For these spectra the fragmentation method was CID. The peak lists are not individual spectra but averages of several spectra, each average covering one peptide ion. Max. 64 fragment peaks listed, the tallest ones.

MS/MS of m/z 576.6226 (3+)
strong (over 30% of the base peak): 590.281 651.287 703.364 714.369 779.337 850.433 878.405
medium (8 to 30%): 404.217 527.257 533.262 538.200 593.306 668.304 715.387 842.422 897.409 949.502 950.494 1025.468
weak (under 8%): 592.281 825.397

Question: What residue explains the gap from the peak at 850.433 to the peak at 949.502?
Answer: With a residue mass of 99.068, valine (V) matches the gap of 99.069.

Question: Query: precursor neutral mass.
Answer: From (m/z − 1.00728) × 3 we get 1726.846 Da.

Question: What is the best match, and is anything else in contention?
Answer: DHPGMIQVFLGETGAR
Probability: 0.99

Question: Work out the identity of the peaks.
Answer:
  404.217 y4
  533.262 y5
  590.281 y6
  703.364 y7
  850.433 y8
  949.502 y9
  538.200 b5
  651.287 b6
  779.337 b7
  878.405 b8
  1025.468 b9
  527.257 int(PGMIQ)
  950.494 y9 isotope

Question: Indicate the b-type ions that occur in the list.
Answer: b5, b6, b7, b8 and b9.

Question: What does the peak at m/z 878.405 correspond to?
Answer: m/z 878.405 is b8: the first 8 residues (DHPGMIQV), charge 1+.